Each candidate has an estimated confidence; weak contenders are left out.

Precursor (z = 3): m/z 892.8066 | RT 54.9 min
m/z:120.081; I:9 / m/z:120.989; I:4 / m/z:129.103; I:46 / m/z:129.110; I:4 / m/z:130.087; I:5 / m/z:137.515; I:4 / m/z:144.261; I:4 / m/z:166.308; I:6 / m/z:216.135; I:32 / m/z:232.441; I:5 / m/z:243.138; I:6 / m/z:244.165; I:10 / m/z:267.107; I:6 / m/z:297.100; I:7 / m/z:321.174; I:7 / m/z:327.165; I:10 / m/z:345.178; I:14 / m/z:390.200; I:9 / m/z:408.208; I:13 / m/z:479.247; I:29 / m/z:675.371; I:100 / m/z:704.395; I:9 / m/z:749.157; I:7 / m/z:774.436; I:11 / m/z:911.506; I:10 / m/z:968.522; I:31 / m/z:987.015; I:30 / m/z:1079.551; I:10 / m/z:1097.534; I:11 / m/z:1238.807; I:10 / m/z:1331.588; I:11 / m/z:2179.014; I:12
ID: SKEIFVTEGLSFQLQGHVPVASSSK picked at isotope +1
Confidence: 85%
PTMs: none
Monoisotopic mass: 2674.3966 Da
Explained intensity: 72%
Bond coverage: 10 of 24
Protein match: Apoptosis facilitator Bcl-2-like protein 14 (BCL2L14, Q9BZR8)
Species: Homo sapiens
Marked peaks: y7 = 675.37; y1-H2O = 129.10; b2 = 216.14; y10 = 968.52; y5 = 479.25; b3 = 345.18; y4 = 408.21; y8 = 774.44; b3-H2O = 327.17; y11-NH3 = 1079.55; y9 = 911.51; b6 = 704.40; imm F = 120.08; y4-H2O = 390.20; y3 = 321.17; y1-NH3 = 130.09

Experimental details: This sample is of Homo sapiens origin. Cleavage enzyme: trypsin. The technique used to fragment the peptides was HCD.